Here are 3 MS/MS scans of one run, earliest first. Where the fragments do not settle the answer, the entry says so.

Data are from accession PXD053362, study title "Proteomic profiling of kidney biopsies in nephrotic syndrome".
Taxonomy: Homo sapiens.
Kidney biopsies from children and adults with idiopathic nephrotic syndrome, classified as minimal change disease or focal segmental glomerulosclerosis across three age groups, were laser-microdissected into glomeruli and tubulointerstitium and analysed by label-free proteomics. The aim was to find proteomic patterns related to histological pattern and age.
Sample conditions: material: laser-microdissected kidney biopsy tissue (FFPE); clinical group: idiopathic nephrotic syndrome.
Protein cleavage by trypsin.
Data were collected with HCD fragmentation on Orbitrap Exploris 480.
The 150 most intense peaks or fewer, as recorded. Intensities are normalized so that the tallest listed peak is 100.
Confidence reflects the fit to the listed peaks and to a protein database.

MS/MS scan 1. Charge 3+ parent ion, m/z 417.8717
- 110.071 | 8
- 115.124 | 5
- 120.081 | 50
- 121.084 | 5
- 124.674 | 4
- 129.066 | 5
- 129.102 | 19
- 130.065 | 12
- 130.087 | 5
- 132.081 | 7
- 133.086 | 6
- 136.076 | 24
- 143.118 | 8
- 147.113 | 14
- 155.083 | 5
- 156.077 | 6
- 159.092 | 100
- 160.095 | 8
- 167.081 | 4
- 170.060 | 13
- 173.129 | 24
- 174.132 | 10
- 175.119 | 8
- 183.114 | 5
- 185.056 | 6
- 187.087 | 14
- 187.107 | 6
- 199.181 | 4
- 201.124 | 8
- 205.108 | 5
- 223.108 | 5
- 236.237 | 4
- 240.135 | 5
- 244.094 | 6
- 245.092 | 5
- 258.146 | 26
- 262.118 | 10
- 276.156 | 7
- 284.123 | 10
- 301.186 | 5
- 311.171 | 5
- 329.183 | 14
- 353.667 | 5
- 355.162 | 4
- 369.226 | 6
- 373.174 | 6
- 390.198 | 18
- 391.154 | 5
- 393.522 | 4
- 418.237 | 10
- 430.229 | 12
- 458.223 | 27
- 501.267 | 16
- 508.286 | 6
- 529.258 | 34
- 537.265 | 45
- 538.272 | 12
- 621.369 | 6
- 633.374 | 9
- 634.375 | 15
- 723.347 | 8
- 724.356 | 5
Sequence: unidentified

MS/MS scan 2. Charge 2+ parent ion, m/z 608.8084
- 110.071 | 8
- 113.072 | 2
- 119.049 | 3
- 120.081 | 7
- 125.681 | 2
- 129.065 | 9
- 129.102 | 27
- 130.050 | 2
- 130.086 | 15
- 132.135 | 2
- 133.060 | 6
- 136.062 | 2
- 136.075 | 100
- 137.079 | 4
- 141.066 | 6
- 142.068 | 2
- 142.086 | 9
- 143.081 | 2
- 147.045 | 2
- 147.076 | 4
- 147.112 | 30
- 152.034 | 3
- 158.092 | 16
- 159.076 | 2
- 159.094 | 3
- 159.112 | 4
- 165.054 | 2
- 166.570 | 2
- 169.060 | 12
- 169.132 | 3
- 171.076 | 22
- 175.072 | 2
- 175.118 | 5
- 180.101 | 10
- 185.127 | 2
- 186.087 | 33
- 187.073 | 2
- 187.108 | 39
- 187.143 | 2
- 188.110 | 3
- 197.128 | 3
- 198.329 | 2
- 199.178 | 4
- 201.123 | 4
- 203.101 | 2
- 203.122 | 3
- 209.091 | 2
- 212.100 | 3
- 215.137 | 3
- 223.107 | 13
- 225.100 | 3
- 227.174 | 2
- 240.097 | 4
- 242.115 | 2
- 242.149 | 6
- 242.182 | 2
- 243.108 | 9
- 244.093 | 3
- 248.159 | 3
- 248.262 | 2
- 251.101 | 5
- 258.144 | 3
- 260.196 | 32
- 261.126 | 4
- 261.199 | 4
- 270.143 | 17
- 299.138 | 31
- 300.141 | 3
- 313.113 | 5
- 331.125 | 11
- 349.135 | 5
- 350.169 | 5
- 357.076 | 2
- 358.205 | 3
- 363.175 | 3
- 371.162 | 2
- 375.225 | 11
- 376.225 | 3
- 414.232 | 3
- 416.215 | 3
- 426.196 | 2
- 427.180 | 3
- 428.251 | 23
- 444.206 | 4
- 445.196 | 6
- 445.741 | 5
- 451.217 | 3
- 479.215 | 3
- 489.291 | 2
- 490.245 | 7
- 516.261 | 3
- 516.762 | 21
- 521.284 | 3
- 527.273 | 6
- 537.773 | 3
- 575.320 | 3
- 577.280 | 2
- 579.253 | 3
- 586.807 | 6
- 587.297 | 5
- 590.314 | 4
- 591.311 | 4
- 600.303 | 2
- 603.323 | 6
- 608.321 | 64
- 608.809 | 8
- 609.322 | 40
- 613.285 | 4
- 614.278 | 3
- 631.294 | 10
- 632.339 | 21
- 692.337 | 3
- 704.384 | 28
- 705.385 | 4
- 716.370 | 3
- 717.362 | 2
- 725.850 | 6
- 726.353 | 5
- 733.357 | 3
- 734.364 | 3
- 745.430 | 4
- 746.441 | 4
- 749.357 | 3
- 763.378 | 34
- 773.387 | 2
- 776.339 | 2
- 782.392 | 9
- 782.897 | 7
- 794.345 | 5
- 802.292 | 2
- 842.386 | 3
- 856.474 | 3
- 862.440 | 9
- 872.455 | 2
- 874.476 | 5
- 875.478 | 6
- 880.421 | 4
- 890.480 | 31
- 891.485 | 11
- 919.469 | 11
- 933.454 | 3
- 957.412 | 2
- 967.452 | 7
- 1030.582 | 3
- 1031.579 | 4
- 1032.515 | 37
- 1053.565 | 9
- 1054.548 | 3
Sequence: YYK[+58.0055]TIDDLK
Estimated confidence: favoured, 75%
Fragment ions:
- 129.102: y1-H2O
- 130.086: y1-NH3
- 136.075: imm Y
- 137.079: imm Y 13C
- 147.112: y1
- 260.196: y2
- 261.199: y2 13C
- 299.138: a2
- 300.141: a2 13C
- 375.225: y3
- 376.225: y3 13C
- 445.741: y7++
- 451.217: internal-YK[+58.0055]T
- 479.215: b7++
- 490.245: y4
- 516.261: internal-K[+58.0055]TID
- 527.273: y8++
- 600.303: prec-NH3++
- 603.323: y5
- 608.809: prec++
- 614.278: b4
- 704.384: y6
- 705.385: y6 13C
- 842.386: b6
- 872.455: y7-H2O
- 890.480: y7
- 891.485: y7 13C
- 957.412: b7
- 1053.565: y8

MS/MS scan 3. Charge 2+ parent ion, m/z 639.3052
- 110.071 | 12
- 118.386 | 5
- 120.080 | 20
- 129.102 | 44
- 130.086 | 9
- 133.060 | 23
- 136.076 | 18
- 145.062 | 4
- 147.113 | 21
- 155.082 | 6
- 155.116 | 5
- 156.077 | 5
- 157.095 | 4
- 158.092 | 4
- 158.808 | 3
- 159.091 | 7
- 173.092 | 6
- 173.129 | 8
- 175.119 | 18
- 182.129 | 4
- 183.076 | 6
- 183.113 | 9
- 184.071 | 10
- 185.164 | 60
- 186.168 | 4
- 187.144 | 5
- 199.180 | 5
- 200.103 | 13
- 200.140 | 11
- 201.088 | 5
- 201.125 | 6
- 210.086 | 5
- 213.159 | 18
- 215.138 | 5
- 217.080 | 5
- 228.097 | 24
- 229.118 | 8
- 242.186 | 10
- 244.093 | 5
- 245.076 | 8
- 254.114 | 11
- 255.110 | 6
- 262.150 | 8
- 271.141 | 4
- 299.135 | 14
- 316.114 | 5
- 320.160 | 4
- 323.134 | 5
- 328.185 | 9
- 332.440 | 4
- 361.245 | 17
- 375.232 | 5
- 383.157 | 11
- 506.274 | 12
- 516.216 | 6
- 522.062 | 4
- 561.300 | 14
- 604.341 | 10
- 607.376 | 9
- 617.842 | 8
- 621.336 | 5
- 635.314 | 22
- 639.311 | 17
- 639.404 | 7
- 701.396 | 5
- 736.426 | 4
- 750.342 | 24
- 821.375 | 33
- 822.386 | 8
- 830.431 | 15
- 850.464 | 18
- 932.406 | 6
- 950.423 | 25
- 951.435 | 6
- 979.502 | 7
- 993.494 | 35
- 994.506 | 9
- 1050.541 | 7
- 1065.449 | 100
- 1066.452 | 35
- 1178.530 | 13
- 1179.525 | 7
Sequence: VLDEADEMLSR
Estimated confidence: secure, 99%
Fragment ions:
- 158.092: y1-NH3
- 175.119: y1
- 185.164: a2
- 186.168: a2 13C
- 213.159: b2
- 262.150: y2
- 316.114: internal-DEA
- 328.185: b3
- 375.232: y3
- 506.274: y4
- 635.314: y5
- 750.342: y6
- 821.375: y7
- 822.386: y7 13C
- 932.406: y8-H2O
- 950.423: y8
- 1065.449: y9
- 1066.452: y9 13C
- 1178.530: y10
- 1179.525: y10 13C